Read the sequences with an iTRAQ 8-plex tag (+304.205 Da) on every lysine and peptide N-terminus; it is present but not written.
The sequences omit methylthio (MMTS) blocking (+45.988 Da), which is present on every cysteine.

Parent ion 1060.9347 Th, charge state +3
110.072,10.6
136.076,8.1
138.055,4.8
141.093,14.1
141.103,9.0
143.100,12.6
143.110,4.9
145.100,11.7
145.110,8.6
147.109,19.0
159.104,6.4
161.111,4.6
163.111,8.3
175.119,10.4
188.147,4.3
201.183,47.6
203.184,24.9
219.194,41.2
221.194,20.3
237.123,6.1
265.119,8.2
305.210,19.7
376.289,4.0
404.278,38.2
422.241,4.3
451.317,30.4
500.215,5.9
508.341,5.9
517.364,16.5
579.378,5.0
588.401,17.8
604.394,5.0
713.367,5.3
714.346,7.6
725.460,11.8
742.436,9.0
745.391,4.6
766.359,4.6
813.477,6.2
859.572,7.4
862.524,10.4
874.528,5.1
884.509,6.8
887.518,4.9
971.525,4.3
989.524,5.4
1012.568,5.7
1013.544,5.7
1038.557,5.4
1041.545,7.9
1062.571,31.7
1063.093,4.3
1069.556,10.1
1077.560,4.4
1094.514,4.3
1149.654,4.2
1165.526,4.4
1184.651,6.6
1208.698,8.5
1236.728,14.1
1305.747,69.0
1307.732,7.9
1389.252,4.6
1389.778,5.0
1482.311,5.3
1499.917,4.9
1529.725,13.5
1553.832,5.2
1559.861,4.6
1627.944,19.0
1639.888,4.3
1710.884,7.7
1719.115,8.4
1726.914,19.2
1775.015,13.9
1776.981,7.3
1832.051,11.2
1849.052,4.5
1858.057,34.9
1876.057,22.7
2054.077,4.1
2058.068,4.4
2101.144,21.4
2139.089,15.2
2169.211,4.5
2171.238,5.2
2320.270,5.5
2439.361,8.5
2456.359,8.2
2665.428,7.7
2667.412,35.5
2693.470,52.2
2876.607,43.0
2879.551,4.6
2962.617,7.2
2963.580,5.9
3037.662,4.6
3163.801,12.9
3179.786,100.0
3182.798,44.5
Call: VLAHHFGKEFTPPVQAAYQK
Match confidence: 99%
Bonds covered: 15 of 19; Protein match: Hemoglobin subunit beta (HBB, P68871); Specificity: one end was not made by the enzyme; Order taken from the database: F6-E9, P13-V14
Peaks accounted for: y9 1305.75; b1 404.28; b11-H2O 1858.06; y1 451.32; b11 1876.06; tag ion 305.21; b9 1627.94; b3 588.40; b2 517.36; b10 1775.02; b4 725.46; immonium H 110.07; b5 862.52; y3 742.44; b17 2439.36; y8 1208.70; y16 2456.36; immonium Y 136.08; y5 884.51; b16(2+) 1184.65; y4 813.48; y6 1012.57; y11 1553.83; y2 579.38; y10-NH3 1389.78; y19(2+) 1389.25; b14 2169.21; int. PPVQ 422.24; a1 376.29

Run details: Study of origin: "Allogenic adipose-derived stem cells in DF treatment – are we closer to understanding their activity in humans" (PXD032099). Taxonomy: Homo sapiens. Protein digestion was performed with trypsin. Acquisition was done on Q Exactive. The software merged each recognised isotope cluster into one peak at charge 1.